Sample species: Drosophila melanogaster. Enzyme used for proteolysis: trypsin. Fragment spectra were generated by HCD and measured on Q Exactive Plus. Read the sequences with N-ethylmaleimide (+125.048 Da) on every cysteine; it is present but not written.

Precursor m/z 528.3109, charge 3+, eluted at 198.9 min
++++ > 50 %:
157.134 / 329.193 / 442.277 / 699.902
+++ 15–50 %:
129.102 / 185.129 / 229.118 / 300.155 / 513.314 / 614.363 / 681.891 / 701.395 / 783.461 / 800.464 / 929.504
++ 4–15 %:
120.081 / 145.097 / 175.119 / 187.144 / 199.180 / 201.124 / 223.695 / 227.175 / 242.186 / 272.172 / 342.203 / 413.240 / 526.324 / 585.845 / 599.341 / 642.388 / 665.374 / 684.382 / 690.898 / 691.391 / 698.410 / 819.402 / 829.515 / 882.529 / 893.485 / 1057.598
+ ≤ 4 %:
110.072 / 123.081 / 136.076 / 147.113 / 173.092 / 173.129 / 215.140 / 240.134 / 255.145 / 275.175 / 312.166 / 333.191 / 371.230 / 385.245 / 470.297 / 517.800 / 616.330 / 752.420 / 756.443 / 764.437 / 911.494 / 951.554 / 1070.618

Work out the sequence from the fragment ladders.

The precursor appears at m/z 528.3109 with charge 3+; its neutral mass is 1581.911 Da.

y ladder, read from the C-terminal end, beginning with water plus a proton (19.018):
y1 175.119: +156.101 = R
y2 272.172: +97.053 = P
y3 329.193: +57.021 = G
y4 442.277: +113.084 = L/I
y5 513.314: +71.037 = A
y6 614.363: +101.049 = T
y7 701.395: +87.032 = S
y8 800.464: +99.069 = V
y9 929.504: +129.040 = E
y10 1057.598: +128.094 = K
Gap from the last y ion to MH+: 525.32 = a gap that this step does not resolve

In the b series, reading runs from the N-terminus and begins at a proton (1.007):
b2 185.129: +184.122 = a gap that may be A + L/I (this step gives no order)
b3 300.155: +115.026 = D
b4 413.240: +113.085 = L/I
b5 526.324: +113.084 = L/I
b7 783.461: +257.137 = a gap that may be E + K, or R + T (this step gives no order)
b8 882.529: +99.068 = V
b10 1070.618: +188.089 = a gap that may be S + T (this step gives no order)

Sequence with mass gaps: {184.122}DLLKEVSTALGPR. L is written for L/I.

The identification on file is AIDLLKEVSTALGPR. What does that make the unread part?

AI weighs 184.121, for the gap of 184.122.
Calculated mass 1581.909 Da; observed 1581.911 Da.

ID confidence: 0.99
Labelled peaks: 145.097 is TA-CO internal | 157.134 is a2+ | 173.092 is TA internal | 175.119 is y1+ | 185.129 is b2+ | 199.180 is LL-CO internal | 201.124 is ID-CO internal | 227.175 is LL internal | 229.118 is ID internal | 242.186 is LK internal | 255.145 is y2-NH3+ | 272.172 is y2+ | 300.155 is b3+ | 312.166 is y3-NH3+ | 329.193 is y3+ | 342.203 is IDL internal | 371.230 is LKE internal | 385.245 is a4+ | 413.240 is b4+ | 442.277 is y4+ | 470.297 is DLLK internal | 513.314 is y5+ | 526.324 is b5+ | 585.845 is y11++ | 614.363 is y6+ | 642.388 is y12++ | 690.898 is y13-H2O++ | 691.391 is y13-NH3++ | 699.902 is y13++ | 701.395 is y7+ | 756.443 is y14++ | 783.461 is b7+ | 800.464 is y8+ | 882.529 is b8+ | 911.494 is y9-H2O+ | 929.504 is y9+ | 951.554 is b9-H2O+ | 1057.598 is y10+ | 1070.618 is b10+